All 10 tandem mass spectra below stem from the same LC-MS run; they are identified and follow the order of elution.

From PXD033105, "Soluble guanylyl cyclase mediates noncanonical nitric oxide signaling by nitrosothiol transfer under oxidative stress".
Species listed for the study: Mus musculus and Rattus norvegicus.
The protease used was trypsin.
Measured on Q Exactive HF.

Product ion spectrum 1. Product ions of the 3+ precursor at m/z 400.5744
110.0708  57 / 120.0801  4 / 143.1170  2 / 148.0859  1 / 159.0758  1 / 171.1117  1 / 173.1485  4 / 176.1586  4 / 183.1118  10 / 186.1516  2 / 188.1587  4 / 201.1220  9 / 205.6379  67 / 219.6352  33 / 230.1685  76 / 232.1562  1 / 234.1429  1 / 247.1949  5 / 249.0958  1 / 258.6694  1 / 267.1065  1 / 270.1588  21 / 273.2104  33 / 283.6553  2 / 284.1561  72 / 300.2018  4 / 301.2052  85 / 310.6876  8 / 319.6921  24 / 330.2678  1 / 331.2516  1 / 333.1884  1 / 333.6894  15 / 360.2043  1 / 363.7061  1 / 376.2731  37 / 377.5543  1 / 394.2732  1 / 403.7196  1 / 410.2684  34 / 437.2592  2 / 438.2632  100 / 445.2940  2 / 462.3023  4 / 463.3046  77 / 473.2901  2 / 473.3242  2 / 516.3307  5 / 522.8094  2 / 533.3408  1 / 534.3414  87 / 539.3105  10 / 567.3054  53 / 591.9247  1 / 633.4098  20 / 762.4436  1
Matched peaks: y1 +K[TMT6plex] = 376.2731, y2 +S = 463.3046, y2++ = 232.1562, y3 +A = 534.3414, y4 +V = 633.4098, y5 +E = 762.4436, b1 +[TMT6plex]-A = 301.2052, b2 +H = 438.2632, b2++ = 219.6352, b3 +E = 567.3054, b3++ = 284.1561, b4++ +V = 333.6894, y2-H2O = 445.2940, y3-H2O = 516.3307, y3-H2O++ = 258.6694, b5-H2O++ = 360.2043, b6-H2O++ = 403.7196, a1 = 273.2104, a2 = 410.2684, a3 = 539.3105, VA-CO internal = 143.1170, AS internal = 159.0758, VA internal = 171.1117, HE-H2O internal = 249.0958, HE internal = 267.1065, Imm-H = 110.0708, intact tag = 230.1685
Call: [TMT6plex]-AHEVASK[TMT6plex]
Confidence: 99%
Other possibilities: nothing close
Molecular formula: C47[13C]8H92N12[15N]2O15
Calculated mass: 1198.7076 Da
Bonds covered: 6 of 6

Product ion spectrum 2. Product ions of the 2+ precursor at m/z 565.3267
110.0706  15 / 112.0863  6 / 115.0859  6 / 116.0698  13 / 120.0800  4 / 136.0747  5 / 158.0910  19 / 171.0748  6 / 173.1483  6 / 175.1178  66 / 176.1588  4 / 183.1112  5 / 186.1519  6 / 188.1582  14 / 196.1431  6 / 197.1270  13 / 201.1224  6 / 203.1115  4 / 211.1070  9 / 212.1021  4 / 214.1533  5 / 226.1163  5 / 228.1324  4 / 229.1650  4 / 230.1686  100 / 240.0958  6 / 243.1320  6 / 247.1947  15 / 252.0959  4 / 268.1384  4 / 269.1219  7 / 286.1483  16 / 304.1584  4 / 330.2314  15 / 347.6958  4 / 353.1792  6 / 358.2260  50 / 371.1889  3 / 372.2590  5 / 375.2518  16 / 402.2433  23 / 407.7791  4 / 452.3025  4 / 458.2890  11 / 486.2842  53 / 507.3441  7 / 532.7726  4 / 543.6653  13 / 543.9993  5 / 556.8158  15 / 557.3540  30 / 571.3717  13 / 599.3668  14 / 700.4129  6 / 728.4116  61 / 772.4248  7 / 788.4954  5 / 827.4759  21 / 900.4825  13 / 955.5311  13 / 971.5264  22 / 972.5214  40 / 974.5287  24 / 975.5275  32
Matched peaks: y1 +R = 175.1178, y3 +VQ = 402.2433, y6 +QLE = 772.4248, b1 +[TMT6plex]-Q = 358.2260, b2 +Q = 486.2842, b3 +L = 599.3668, b4 +E = 728.4116, b5 +V = 827.4759, b6 +Q = 955.5311, y1-NH3 = 158.0910, y2-NH3 = 286.1483, a1 = 330.2314, a2 = 458.2890, a3 = 571.3717, a4 = 700.4129, p-NH3++ = 556.8158, VQ internal = 228.1324, LE internal = 243.1320, QLE-H2O internal = 353.1792, QLE internal = 371.1889, Imm-R-NH3 = 112.0863, intact tag = 230.1686
Call: [TMT6plex]-QQLEVQR
Confidence: 95%
Other possibilities: nothing close
Molecular formula: C45[13C]4H85N14[15N]O15
Calculated mass: 1128.6454 Da
Bonds covered: 6 of 6

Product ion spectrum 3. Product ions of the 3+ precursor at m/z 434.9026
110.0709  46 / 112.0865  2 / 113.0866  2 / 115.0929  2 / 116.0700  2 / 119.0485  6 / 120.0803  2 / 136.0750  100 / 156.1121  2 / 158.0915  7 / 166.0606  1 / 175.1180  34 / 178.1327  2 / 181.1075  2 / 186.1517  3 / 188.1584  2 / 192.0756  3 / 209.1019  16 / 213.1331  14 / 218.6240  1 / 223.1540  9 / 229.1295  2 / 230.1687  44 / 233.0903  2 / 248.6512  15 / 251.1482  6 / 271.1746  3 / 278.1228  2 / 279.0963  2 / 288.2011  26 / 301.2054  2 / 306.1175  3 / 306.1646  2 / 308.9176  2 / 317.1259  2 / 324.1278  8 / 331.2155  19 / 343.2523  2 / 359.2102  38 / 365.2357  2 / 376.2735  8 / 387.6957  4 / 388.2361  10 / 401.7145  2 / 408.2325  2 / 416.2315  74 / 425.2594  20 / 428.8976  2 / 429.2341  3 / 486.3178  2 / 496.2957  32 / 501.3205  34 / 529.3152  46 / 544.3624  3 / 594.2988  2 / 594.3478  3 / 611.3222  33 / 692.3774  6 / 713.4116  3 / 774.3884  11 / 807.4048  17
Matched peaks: y1 +R = 175.1180, y2 +I = 288.2011, y3 +H = 425.2594, y3++ = 213.1331, y4 +A = 496.2957, y4++ = 248.6512, y5 +D = 611.3222, y5++ = 306.1646, y6 +Y = 774.3884, y6++ = 387.6957, b1 +[TMT6plex]-E = 359.2102, b2 +G = 416.2315, b3 +I = 529.3152, b4 +Y = 692.3774, b5 +D = 807.4048, y1-NH3 = 158.0915, y2-NH3 = 271.1746, y3-NH3 = 408.2325, y5-NH3 = 594.2988, a1 = 331.2155, a2 = 388.2361, a3 = 501.3205, p-H2O+++ = 428.8976, AH-CO internal = 181.1075, AH internal = 209.1019, HI-CO internal = 223.1540, HI internal = 251.1482, YD internal = 279.0963, DAH internal = 324.1278, Imm-H = 110.0709, Imm-R-NH3 = 112.0865, Imm-Y = 136.0750, intact tag = 230.1687
Call: [TMT6plex]-EGIYDAHIR
Confidence: 99%
Other possibilities: nothing close
Molecular formula: C55[13C]4H92N15[15N]O17
Calculated mass: 1301.6931 Da
Bonds covered: 8 of 8

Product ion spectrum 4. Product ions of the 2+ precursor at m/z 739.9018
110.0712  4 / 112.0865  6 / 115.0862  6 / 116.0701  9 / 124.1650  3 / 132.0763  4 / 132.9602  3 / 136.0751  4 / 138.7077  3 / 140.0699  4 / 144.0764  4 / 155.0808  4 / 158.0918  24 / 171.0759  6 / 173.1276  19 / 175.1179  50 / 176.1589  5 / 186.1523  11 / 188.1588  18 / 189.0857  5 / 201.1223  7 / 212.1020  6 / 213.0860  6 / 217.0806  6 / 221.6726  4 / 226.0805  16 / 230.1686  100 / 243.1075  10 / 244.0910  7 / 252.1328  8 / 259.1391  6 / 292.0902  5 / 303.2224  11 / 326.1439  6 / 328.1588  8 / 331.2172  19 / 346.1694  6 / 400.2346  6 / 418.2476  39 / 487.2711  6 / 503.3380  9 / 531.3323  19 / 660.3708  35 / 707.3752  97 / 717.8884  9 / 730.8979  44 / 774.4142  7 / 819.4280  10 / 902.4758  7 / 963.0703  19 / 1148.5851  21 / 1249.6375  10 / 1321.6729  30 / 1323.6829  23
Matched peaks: y1 +R = 175.1179, y7 = 819.4280, y10 +SLE = 1148.5851, b1 +[TMT6plex]-T = 331.2172, b2 +S = 418.2476, b3 +L = 531.3323, b4 +E = 660.3708, b5 +N = 774.4142, b6 +Q = 902.4758, y1-NH3 = 158.0918, y2-NH3 = 259.1391, y3-NH3 = 346.1694, b2-H2O = 400.2346, a1 = 303.2224, a3 = 503.3380, p-H2O++ = 730.8979, Imm-R-NH3 = 112.0865, intact tag = 230.1686
Call: [TMT6plex]-TSLENQTLSTR
Confidence: 99%
Other possibilities: nothing close
Molecular formula: C58[13C]4H108N17[15N]O23
Calculated mass: 1477.7939 Da
Bonds covered: 7 of 10

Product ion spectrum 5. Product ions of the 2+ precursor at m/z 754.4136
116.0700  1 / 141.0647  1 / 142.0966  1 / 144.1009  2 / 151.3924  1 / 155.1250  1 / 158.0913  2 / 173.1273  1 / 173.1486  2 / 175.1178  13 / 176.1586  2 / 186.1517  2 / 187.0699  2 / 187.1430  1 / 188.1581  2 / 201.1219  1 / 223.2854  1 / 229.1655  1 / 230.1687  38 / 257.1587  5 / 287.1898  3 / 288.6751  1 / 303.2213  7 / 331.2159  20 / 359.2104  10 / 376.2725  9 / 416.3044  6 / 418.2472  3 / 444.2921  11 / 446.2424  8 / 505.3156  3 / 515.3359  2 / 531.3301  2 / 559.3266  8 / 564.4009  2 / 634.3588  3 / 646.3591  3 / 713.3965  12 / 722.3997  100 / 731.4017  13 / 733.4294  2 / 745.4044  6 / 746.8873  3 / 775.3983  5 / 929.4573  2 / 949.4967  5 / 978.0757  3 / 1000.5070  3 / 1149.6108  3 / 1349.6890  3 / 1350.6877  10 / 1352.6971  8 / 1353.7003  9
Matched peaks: y1 +K[TMT6plex] = 376.2725, y2 +E = 505.3156, y3 +E = 634.3588, y4 +V = 733.4294, y6 +SE = 949.4967, y8 +SL = 1149.6108, b1 +[TMT6plex]-E = 359.2104, b2 +S = 446.2424, b3 +L = 559.3266, b4 +S = 646.3591, b5 +E = 775.3983, a1 = 331.2159, a2 = 418.2472, a3 = 531.3301, p-H2O++ = 745.4044, intact tag = 230.1687
Call: [TMT6plex]-ESLSEVEEK[TMT6plex]
Confidence: 99%
Other possibilities: nothing close
Molecular formula: C59[13C]8H112N12[15N]2O24
Calculated mass: 1506.8183 Da
Bonds covered: 8 of 8

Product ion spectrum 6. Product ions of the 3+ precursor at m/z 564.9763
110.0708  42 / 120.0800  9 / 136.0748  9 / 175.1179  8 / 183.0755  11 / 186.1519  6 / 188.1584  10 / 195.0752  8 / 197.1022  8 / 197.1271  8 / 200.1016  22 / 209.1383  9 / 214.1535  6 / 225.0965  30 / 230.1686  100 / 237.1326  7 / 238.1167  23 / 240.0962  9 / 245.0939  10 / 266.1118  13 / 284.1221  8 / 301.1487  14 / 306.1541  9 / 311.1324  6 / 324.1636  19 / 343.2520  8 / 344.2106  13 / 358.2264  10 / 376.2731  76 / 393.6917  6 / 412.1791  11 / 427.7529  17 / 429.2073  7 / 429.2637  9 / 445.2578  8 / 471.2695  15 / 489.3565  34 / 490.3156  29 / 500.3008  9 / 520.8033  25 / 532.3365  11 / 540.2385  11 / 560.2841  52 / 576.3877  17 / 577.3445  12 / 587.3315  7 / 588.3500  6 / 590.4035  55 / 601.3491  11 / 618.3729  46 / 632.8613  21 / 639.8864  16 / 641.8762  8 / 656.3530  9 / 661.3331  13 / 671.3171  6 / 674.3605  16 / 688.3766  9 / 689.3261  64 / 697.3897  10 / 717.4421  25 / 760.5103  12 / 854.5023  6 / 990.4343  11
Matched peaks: y1 +K[TMT6plex] = 376.2731, y2 +L = 489.3565, y3 +T = 590.4035, y5 +GI = 760.5103, b1 +[TMT6plex]-N = 344.2106, b2 +T = 445.2578, b3 +D = 560.2841, b4 +E = 689.3261, b7 +PM[Oxidation]G = 990.4343, b4-H2O = 671.3171, a4 = 661.3331, intact tag = 230.1686
Call: [TMT6plex]-NTDEPM[Oxidation]GITLK[TMT6plex]
Confidence: 99%
Other possibilities: nothing close
Molecular formula: C67[13C]8H127N15[15N]2O24S
Calculated mass: 1691.9170 Da
Bonds covered: 9 of 10

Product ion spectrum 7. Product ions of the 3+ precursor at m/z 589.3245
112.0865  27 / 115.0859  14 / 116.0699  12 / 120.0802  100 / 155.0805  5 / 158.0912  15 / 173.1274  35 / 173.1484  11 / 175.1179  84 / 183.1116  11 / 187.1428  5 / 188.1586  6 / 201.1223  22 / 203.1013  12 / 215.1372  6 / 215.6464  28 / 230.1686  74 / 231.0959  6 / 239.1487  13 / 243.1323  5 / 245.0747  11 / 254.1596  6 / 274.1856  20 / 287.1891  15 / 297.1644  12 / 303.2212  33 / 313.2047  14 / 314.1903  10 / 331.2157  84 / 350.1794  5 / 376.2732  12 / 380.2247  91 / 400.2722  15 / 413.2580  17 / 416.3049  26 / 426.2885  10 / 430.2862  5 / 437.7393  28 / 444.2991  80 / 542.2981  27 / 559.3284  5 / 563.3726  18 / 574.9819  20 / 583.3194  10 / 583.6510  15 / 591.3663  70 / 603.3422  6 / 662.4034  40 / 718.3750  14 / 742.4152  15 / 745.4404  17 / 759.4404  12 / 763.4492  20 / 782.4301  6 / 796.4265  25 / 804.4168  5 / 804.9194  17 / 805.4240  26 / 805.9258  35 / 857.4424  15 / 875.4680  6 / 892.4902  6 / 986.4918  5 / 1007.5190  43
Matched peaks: y1 +R = 175.1179, y3 +VR = 430.2862, y3++ = 215.6464, y4 +E = 559.3284, y6 +SL = 759.4404, y6++ = 380.2247, y7++ +D = 437.7393, y12++ = 718.3750, b1 +[TMT6plex]-T = 331.2157, b2 +L = 444.2991, b3 +F = 591.3663, b4 +A = 662.4034, b5 +T = 763.4492, b6 +E = 892.4902, b7 +D = 1007.5190, b12++ = 796.4265, y1-NH3 = 158.0912, y2-H2O = 313.2047, y2-NH3 = 314.1903, y3-NH3 = 413.2580, y4-NH3 = 542.2981, y6-NH3 = 742.4152, y7-NH3 = 857.4424, y8-NH3 = 986.4918, b2-H2O = 426.2885, b5-H2O = 745.4404, a1 = 303.2212, a2 = 416.3049, a3 = 563.3726, p-H2O+++ = 583.3194, p-NH3+++ = 583.6510, SL-CO internal = 173.1274, SL-H2O internal = 183.1116, SL internal = 201.1223, TE-CO internal = 203.1013, LE-CO internal = 215.1372, TE internal = 231.0959, LE internal = 243.1323, ED internal = 245.0747, Imm-R-NH3 = 112.0865, Imm-F = 120.0802, intact tag = 230.1686
Call: [TMT6plex]-TLFATEDSLEVRR
Confidence: 98%
Other possibilities: nothing close
Molecular formula: C74[13C]4H129N20[15N]O25
Calculated mass: 1764.9573 Da
Bonds covered: 10 of 12

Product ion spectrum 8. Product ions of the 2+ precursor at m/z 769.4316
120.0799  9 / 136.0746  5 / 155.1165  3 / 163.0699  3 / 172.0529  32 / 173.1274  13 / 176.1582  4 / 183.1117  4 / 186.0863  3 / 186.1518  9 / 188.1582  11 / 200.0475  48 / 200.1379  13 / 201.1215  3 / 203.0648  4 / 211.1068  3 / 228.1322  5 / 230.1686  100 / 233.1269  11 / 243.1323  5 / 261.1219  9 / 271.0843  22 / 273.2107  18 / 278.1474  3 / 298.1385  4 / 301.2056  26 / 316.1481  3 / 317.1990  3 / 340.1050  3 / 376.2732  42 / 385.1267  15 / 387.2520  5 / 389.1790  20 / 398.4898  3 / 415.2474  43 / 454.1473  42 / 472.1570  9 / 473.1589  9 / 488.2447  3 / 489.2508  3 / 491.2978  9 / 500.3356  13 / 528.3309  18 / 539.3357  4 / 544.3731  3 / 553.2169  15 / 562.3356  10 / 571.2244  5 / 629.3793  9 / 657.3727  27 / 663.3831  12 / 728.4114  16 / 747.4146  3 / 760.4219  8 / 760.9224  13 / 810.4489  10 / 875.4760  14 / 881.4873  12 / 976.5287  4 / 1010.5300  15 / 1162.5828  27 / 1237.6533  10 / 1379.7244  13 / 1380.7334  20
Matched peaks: y1 +K[TMT6plex] = 376.2732, y2 +D = 491.2978, y3 +A = 562.3356, y4 +T = 663.3831, y5 +F = 810.4489, y6 +A = 881.4873, y7 +E = 1010.5300, y9 +NL = 1237.6533, b1 +[TMT6plex]-A = 301.2056, b2 +N = 415.2474, b3 +L = 528.3309, b4 +E = 657.3727, b5 +A = 728.4114, b6 +F = 875.4760, b7 +T = 976.5287, b9 +AD = 1162.5828, a1 = 273.2107, a2 = 387.2520, a3 = 500.3356, a4 = 629.3793, p-H2O++ = 760.4219, p-NH3++ = 760.9224, NL-CO internal = 200.1379, NL internal = 228.1322, LE internal = 243.1323, Imm-F = 120.0799, intact tag = 230.1686
Call: [TMT6plex]-ANLEAFTADK[TMT6plex]
Confidence: 99%
Other possibilities: nothing close
Molecular formula: C63[13C]8H114N14[15N]2O21
Calculated mass: 1536.8554 Da
Bonds covered: 9 of 9

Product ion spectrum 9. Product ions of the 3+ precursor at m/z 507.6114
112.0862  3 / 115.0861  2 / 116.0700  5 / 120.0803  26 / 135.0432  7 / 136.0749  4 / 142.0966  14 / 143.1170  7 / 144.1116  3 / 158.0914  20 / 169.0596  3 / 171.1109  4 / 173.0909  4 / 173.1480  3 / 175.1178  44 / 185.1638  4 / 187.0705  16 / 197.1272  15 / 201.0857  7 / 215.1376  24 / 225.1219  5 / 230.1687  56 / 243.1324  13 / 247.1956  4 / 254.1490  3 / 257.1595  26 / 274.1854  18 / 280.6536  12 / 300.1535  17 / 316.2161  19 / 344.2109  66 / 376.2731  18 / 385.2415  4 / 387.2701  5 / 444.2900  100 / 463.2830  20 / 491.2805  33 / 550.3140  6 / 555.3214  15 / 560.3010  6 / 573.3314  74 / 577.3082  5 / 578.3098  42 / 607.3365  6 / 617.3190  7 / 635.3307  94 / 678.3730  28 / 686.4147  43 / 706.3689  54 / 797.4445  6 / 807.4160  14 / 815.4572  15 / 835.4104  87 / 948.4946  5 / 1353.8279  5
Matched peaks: y1 +R = 175.1178, y2 +V = 274.1854, y3 +L = 387.2701, y4 +G = 444.2900, y5 +E = 573.3314, y6 +L = 686.4147, y7 +E = 815.4572, b1 +[TMT6plex]-N = 344.2109, b2 +F = 491.2805, b3 +S = 578.3098, b4 +G = 635.3307, b5 +A = 706.3689, b6 +E = 835.4104, b7 +L = 948.4946, y1-NH3 = 158.0914, y2-NH3 = 257.1595, y5-H2O = 555.3214, y7-H2O = 797.4445, b3-H2O = 560.3010, b4-H2O = 617.3190, a1 = 316.2161, a2 = 463.2830, a3 = 550.3140, a4 = 607.3365, a5 = 678.3730, a6 = 807.4160, GL-CO internal = 143.1170, EG-H2O internal = 169.0596, GL internal = 171.1109, AE-CO internal = 173.0909, EG internal = 187.0705, AE internal = 201.0857, EL-CO internal = 215.1376, EL-H2O internal = 225.1219, EL internal = 243.1324, LEG internal = 300.1535, Imm-R-NH3 = 112.0862, Imm-F = 120.0803, intact tag = 230.1687
Call: [TMT6plex]-NFSGAELEGLVR
Confidence: 99%
Other possibilities: nothing close
Molecular formula: C64[13C]4H110N17[15N]O21
Calculated mass: 1519.8197 Da
Bonds covered: 11 of 11

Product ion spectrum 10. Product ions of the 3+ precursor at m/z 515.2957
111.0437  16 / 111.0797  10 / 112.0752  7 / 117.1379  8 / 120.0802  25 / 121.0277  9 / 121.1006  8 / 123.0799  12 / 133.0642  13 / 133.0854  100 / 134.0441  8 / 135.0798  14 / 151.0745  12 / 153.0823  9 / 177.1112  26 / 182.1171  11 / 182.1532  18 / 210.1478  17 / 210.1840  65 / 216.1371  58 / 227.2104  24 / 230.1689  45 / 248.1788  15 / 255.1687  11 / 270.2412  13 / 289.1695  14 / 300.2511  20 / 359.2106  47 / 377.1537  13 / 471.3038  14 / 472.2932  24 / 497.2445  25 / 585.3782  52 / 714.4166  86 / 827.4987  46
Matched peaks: y1 +D = 134.0441, b1 +[TMT6plex]-E = 359.2106, b2 +L = 472.2932, b3 +I = 585.3782, b4 +E = 714.4166, b5 +I = 827.4987, intact tag = 230.1689
Call: [TMT6plex]-ELIEIISGAAALD
Confidence: 99%
Other possibilities: nothing close
Molecular formula: C66[13C]4H119N14[15N]O23
Calculated mass: 1542.8708 Da
Bonds covered: 6 of 12